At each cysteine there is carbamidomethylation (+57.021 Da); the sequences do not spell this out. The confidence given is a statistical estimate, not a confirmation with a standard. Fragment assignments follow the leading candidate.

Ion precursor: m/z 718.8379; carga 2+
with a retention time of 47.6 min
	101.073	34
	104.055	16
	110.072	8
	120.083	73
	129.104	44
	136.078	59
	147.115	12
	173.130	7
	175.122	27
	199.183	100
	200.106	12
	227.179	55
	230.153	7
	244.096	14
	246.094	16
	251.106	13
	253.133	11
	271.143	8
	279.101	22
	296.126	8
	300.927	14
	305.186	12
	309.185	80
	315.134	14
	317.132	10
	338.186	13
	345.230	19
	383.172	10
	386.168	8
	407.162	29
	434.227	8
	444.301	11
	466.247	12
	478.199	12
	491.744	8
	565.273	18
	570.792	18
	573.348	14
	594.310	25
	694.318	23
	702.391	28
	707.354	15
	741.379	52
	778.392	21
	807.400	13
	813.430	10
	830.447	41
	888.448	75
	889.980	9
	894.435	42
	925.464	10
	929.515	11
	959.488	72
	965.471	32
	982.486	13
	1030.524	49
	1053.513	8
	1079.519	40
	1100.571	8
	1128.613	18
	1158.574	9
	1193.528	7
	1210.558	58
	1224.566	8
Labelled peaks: {"175.122": "y1 +R", "338.186": "y2 +Y", "466.247": "y3 +Q", "594.310": "y4 +Q", "741.379": "y5 +F", "888.448": "y6 +F", "959.488": "y7 +A", "1030.524": "y8 +A", "1158.574": "y9 +Q", "279.101": "b2 +YD", "407.162": "b3 +Q", "478.199": "b4 +A", "251.106": "a2", "271.143": "internal-QAA", "315.134": "internal-DQA", "101.073": "Imm-Q", "120.083": "Imm-F", "136.078": "Imm-Y"}
Plausible peptides:
#1 YDQAAFFQQYR, 0.90
Molecular formula: C67H89N17O19; Calculated monoisotopic mass: 1435.6521 Da; Precursor mass error: +6.4 ppm; Backbone bonds with an ion: 9 of 10; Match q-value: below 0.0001
Probably co-isolated: LIMNASIEMEGTK (2+), giving y1 147.115, b2 227.179, y3 305.186, y4 434.227, y5 565.273, y6 694.318, y7 807.400, y8 894.435, y9 965.471, y10 1079.519, y11 1210.558

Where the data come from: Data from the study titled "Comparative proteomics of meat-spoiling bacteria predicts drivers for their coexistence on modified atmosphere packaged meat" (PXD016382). Sample conditions: material: bacterial cells; medium: meat simulation medium; time: exponential growth phase. Proteolysis was carried out with trypsin. Fragment spectra were generated by HCD and measured on Q Exactive HF-X.